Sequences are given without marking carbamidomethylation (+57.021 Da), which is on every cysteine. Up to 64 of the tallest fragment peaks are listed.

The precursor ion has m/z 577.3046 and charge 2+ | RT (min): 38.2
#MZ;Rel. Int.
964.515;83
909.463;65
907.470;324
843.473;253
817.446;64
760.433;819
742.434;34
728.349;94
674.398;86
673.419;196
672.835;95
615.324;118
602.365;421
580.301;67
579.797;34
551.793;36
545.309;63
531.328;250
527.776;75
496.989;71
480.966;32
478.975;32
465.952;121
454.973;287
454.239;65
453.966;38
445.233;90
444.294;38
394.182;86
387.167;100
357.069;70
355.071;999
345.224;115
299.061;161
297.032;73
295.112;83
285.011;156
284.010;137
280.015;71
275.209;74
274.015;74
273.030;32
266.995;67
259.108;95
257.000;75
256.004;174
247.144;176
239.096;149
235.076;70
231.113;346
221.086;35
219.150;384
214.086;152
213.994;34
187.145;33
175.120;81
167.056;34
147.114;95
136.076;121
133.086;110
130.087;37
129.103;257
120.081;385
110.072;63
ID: VFM(ox)SAASVGIR
Confidence: near certain
PTMs: oxidation on M3
Error: -1.3 ppm
Organism: Homo sapiens
Measured neutral mass: 1152.595 Da
What each peak is:
- y8, 760.433
- y6, 602.365
- imm(F), 120.081
- a2, 219.150
- y9, 907.470
- y9-CH4SO, 843.473
- y5, 531.328
- b2, 247.144
- y3, 345.224
- y9-H2O(2+), 445.233
- b3, 394.182
- y1, 175.120
- y10(2+), 527.776
- y9(2+), 454.239
- parent-CH4SO(2+), 545.309
- y4, 444.294

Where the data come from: The sample material stems from Homo sapiens. Digestion enzyme: trypsin. Peptides were fragmented with HCD.